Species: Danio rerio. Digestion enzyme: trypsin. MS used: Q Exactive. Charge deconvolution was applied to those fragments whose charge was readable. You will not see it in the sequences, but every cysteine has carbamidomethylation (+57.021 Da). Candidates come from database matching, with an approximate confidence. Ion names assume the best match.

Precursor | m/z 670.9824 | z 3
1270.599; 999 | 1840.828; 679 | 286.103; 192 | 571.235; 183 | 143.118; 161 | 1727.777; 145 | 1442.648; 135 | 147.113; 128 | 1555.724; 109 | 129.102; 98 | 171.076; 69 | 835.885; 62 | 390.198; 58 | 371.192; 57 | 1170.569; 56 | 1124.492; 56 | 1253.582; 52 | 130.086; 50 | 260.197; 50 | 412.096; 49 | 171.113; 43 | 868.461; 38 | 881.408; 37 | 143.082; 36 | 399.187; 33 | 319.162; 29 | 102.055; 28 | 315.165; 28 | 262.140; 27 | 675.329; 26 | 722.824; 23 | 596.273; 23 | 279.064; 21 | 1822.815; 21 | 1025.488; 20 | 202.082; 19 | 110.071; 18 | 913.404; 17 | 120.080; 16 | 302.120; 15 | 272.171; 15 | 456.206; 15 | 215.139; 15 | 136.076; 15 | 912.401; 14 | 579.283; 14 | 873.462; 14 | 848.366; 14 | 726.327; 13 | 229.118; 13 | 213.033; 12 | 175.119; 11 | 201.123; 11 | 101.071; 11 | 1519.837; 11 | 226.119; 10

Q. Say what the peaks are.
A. 147.113 y1 +K, 262.140 y2 +D, 319.162 y3 +G, 390.198 y4 +A, 675.329 y7 +VGE, 579.283 y12²⁺, 1270.599 y13 +P[Oxidation], 1442.648 y15 +GD, 1555.724 y16 +L, 835.885 y17²⁺ +D, 1727.777 y18 +G, 1840.828 y19 +P[Oxidation], 171.113 b2 +GL, 456.206 b5 +P[Oxidation]GD, 129.102 y1-H2O, 130.086 y1-NH3, 1253.582 y13-NH3, 1822.815 y19-H2O, 912.401 y19-NH3²⁺, 143.118 a2, 143.082 internal P[Oxidation]G-CO, 171.076 internal P[Oxidation]G, 201.123 internal DL-CO, 229.118 internal DL, 286.103 internal P[Oxidation]GD, 399.187 internal LP[Oxidation]GD, 571.235 internal P[Oxidation]GDLGD, 102.055 imm. E

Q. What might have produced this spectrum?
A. GLP[Oxidation]GDLGDP[Oxidation]GPRGDVGEAGDK (prob. 0.90)

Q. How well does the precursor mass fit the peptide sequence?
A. The calculated m/z comes out at 670.9836, for an error of -1.8 ppm.

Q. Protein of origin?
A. Collagen alpha-3(IX) chain precursor (col9a3, F1R1F1), residues 581 to 601.

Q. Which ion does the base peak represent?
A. The m/z 1270.599 peak is y13, meaning the last 13 residues (PGPRGDVGEAGDK), charge 1+.

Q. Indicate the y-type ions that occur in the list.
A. y1, y2, y3, y4, y7, y12, y13, y15, y16, y17, y18 and y19.